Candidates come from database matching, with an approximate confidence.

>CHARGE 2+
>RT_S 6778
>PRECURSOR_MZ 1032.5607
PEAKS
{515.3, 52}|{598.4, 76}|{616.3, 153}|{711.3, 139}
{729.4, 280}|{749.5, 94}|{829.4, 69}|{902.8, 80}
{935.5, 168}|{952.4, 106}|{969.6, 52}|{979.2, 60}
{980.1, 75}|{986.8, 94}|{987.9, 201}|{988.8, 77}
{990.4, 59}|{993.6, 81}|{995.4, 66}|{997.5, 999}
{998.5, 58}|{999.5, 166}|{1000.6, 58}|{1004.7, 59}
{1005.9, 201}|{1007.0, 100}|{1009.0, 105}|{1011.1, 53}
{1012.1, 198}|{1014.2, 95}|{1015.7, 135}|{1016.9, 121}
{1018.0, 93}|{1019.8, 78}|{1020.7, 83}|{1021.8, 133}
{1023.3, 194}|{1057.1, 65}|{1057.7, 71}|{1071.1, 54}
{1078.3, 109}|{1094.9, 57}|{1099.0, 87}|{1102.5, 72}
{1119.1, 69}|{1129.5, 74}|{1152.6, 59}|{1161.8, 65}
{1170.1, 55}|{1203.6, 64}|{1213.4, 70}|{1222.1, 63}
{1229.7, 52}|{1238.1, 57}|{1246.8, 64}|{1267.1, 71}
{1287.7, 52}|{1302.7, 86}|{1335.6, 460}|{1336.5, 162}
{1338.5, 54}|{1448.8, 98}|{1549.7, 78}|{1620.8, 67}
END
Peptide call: [+229.1629]-TLATLPGMDLQYVAWR
Reliability: 90%
Modified residues: a TMT 6/10/11-plex tag on the N-terminus
Elemental formula: C92[13C]4H151N22[15N]O25S
Calculated mass: 2063.1077 Da
Precursor mass error: -0.4 ppm
Explained intensity: 26%
Cleavages seen: 5 of 15
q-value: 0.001
Source protein: Protein O-linked-mannose beta-1,4-N-acetylglucosaminyltransferase 2 (Pomgnt2, Q8BW41)
Location: 379-394
Protein's organism: Mus musculus
Observed mass: 2063.107 Da
Stretches of unproven order: T1-L2, P6-D9, L10-R16
Explained peaks:
mz,ion
515.3,b3
598.4,b4-H2O
616.3,b4
729.4,b5
935.5,y7
1023.3,precursor-H2O 2+
1129.5,b9
1335.6,y11
1336.5,y11 13C
1448.8,y12
1549.7,y13
1620.8,y14

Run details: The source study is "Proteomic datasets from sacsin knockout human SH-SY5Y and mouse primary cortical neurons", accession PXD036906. The sample comes from Mus musculus. Digestion: trypsin. The experiment used CID for fragmentation. Low-resolution MS/MS; allow 0.5 m/z on fragment masses.